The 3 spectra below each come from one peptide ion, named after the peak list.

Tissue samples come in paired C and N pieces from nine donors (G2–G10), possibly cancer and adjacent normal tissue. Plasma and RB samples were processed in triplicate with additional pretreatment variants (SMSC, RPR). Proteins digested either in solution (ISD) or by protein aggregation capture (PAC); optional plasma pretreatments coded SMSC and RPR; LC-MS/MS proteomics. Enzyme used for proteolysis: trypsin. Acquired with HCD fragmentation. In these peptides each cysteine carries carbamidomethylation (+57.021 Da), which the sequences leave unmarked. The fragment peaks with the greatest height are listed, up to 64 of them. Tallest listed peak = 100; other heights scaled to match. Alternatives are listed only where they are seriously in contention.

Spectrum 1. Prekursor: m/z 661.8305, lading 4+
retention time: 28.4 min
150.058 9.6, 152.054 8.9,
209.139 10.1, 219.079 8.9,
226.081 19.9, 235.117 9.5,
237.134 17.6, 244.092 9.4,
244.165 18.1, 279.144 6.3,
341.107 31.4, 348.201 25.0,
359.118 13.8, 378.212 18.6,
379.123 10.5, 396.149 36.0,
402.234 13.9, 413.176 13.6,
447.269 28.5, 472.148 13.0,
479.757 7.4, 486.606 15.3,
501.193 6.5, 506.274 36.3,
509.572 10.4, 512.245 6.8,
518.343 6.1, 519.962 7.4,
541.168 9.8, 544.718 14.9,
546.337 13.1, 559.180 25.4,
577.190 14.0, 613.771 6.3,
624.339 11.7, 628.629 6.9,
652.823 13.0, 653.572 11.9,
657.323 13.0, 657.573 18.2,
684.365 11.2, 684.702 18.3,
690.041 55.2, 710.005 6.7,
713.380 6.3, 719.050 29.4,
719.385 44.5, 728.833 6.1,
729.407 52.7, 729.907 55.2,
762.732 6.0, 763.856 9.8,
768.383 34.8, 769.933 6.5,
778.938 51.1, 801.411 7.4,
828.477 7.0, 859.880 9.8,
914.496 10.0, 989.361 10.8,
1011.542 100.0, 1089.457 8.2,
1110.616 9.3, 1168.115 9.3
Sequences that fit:
#1 ENDMSPSNNVVPIHVPPTTENKPK (prob. 0.99)
Precursor error: -1.3 ppm; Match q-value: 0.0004
Peak labels: y2 (244.165) | y8 (914.496) | y9 (1011.542) | y9²⁺ (506.274) | y10 (1110.616) | y11²⁺ (624.339) | y13²⁺ (729.407) | y13³⁺ (486.606) | y14²⁺ (778.938) | y15²⁺ (828.477) | y19³⁺ (690.041) | y20³⁺ (719.050) | y21³⁺ (762.732) | b2 (244.092) | b3 (359.118) | b5 (577.190) | b9 (989.361) | y14-H2O²⁺ (769.933) | b2-H2O (226.081) | b3-H2O (341.107) | b4-H2O (472.148) | b5-H2O (559.180) | p-H2O⁴⁺ (657.323) | p-NH3⁴⁺ (657.573) | internal HV-CO (209.139) | internal MS (219.079) | internal HV (237.134) | internal PIH (348.201) | internal PSNN (413.176) | internal VPIH (447.269) | internal PSNNV (512.245) | y20³⁺ iso1 (719.385) | y13²⁺ iso1 (729.907)

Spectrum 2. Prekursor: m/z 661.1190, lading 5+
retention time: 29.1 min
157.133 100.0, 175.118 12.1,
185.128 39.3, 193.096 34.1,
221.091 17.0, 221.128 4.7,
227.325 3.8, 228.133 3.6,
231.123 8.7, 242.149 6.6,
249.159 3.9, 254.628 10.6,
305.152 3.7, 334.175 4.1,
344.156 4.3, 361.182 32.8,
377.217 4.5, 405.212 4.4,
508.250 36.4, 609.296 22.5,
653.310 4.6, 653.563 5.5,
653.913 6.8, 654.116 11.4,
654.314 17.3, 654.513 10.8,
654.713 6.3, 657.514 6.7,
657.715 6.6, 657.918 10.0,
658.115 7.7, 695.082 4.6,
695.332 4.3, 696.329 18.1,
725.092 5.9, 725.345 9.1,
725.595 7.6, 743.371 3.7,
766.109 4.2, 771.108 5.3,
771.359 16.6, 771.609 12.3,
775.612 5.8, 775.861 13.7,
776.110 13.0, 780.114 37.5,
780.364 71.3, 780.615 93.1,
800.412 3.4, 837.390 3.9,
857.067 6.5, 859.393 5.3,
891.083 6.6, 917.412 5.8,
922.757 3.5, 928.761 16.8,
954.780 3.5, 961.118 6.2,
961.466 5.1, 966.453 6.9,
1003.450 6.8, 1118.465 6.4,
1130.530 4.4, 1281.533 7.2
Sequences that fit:
#1 AIGYLNTGYQRQLNYKHYDGSYSTFGER (prob. 0.99)
Precursor error: -0.1 ppm; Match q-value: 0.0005
Peak labels: y1 (175.118) | y3 (361.182) | y4 (508.250) | y4²⁺ (254.628) | y5 (609.296) | y5²⁺ (305.152) | y6 (696.329) | y7 (859.393) | y9 (1003.450) | y10 (1118.465) | y11 (1281.533) | y21³⁺ (857.067) | y23³⁺ (928.761) | y24³⁺ (966.453) | b2 (185.128) | b3 (242.149) | b4 (405.212) | y3-NH3 (344.156) | a2 (157.133) | a4 (377.217) | p-H2O⁵⁺ (657.514) | p-NH3⁵⁺ (657.715) | internal GY-CO (193.096) | internal GY (221.091) | internal LN (228.133) | internal IGY (334.175) | p-NH3⁵⁺ iso1 (657.918) | p-NH3⁵⁺ iso2 (658.115)

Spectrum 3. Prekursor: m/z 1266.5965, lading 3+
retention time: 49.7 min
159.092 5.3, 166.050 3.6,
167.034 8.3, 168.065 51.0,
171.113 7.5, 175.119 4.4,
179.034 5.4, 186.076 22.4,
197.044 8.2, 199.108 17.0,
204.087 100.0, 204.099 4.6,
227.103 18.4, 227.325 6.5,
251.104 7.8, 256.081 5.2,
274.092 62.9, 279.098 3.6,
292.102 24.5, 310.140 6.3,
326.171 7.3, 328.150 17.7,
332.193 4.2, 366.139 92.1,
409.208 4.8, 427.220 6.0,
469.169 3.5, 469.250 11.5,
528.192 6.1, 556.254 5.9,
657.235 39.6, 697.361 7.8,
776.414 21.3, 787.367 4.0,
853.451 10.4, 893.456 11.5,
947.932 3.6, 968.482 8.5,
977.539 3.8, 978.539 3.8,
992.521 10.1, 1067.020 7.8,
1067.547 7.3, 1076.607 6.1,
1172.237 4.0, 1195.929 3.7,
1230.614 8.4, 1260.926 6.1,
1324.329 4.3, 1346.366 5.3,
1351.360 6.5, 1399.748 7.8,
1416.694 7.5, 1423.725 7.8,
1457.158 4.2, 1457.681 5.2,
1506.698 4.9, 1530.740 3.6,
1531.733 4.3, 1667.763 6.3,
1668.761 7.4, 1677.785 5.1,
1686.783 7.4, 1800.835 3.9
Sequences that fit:
#1 TPEVTCVVVDVSHEDPEVQFNWYVDGVEVHNAK (prob. 0.90)
Precursor error: -0.1 ppm; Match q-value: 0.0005
Peak labels: y3 (332.193) | y4 (469.250) | y6 (697.361) | y8 (853.451) | y9 (968.482) | y10 (1067.547) | y11 (1230.614) | y12 (1416.694) | y13 (1530.740) | y14 (1677.785) | b2 (199.108) | b3 (328.150) | b4 (427.220) | b7 (787.367) | b15 (1667.763) | b3-H2O (310.140) | b4-H2O (409.208) | a2 (171.113) | p-NH3³⁺ (1260.926) | imm W (159.092) | y13 iso1 (1531.733) | b15 iso1 (1668.761)